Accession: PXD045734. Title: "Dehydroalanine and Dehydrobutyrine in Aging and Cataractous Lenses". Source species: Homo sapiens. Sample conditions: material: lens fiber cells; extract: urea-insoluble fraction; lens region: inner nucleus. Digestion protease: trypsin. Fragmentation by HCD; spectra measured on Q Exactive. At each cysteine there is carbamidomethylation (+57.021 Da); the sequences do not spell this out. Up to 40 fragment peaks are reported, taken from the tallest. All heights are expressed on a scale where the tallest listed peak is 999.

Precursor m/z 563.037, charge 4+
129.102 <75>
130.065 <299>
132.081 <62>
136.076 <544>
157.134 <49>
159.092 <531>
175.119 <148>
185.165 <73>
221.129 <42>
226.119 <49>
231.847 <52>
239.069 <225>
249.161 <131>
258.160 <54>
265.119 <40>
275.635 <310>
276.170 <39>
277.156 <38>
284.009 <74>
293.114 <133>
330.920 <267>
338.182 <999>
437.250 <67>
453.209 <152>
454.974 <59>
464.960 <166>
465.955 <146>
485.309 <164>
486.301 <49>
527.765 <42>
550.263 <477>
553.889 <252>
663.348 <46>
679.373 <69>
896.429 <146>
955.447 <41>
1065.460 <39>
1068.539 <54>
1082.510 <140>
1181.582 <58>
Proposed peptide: SLHVLEGCWVLYELPN[Deamidated]YR
Est. probability: 95%
Also possible: none
Modifications: deamidation on N16
Formula: C104H153N25O29S
Monoisotopic mass: 2248.0987 Da
Species: Homo sapiens
Measured neutral mass: 2248.119 Da
Labelled peaks: {"136.076": "imm Y", "159.092": "imm W", "175.119": "y1", "249.161": "internal-LY-CO", "265.119": "internal-YE-CO", "275.635": "y4²⁺", "277.156": "internal-LY", "293.114": "internal-YE", "338.182": "b3", "437.250": "b4", "453.209": "y3", "550.263": "y4", "663.348": "y5", "679.373": "b6", "896.429": "b8", "955.447": "y7", "1068.539": "y8", "1082.510": "b9", "1181.582": "b10"}